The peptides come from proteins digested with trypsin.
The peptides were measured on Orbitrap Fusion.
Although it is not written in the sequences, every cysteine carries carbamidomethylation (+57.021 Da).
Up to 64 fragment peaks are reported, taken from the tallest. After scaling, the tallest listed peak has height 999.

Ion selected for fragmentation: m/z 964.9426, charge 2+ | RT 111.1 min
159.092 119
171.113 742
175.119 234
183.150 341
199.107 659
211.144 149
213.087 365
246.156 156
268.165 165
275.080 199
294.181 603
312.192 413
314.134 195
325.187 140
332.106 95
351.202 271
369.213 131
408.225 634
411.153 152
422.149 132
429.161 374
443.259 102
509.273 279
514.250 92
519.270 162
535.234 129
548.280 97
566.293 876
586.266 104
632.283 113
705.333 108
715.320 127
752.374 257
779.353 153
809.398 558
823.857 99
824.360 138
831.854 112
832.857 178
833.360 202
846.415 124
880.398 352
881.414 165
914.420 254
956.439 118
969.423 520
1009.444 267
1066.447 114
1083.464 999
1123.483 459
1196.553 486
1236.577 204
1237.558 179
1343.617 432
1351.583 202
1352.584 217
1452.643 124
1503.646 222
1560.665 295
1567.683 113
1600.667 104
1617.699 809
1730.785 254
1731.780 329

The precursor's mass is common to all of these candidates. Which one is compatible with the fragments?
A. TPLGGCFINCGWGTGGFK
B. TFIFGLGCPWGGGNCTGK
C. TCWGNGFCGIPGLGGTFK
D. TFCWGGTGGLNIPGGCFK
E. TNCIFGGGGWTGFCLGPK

A, sequence TPLGGCFINCGWGTGGFK. Counting the matched b and y ions gives 21 for A, 5 for B, 3 for C, 2 for D and 2 for E.

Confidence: very strong, 99%
Fragment annotation:
- 294.181: y2
- 351.202: y3
- 408.225: y4
- 509.273: y5
- 566.293: y6
- 752.374: y7
- 809.398: y8
- 969.423: y9
- 1083.464: y10
- 1196.553: y11
- 1343.617: y12
- 1503.646: y13
- 1560.665: y14
- 1617.699: y15
- 1730.785: y16
- 914.420: y17++
- 199.107: b2
- 312.192: b3
- 369.213: b4
- 586.266: b6
- 846.415: b8
- 548.280: y6-H2O
- 1066.447: y10-NH3
- 1600.667: y15-NH3
- 715.320: b7-H2O
- 171.113: a2
- 956.439: parent-NH3++
- 183.150: internal PL-CO
- 211.144: internal PL
- 268.165: internal PLG
- 275.080: internal NC
- 325.187: internal PLGG
- 422.149: internal GGCF
- 535.234: internal CFIN
- 632.283: internal PLGGCF
- 159.092: imm. W
- 1731.780: y16 M+1
Looks chimeric with: FDPDTDLNETMECLAR (2+, m/z 963.91): y1 175.119, y2 246.156, y4 519.270, y6 779.353, y7 880.398, y8 1009.444, y9 1123.483, y10 1236.577, y12 1452.643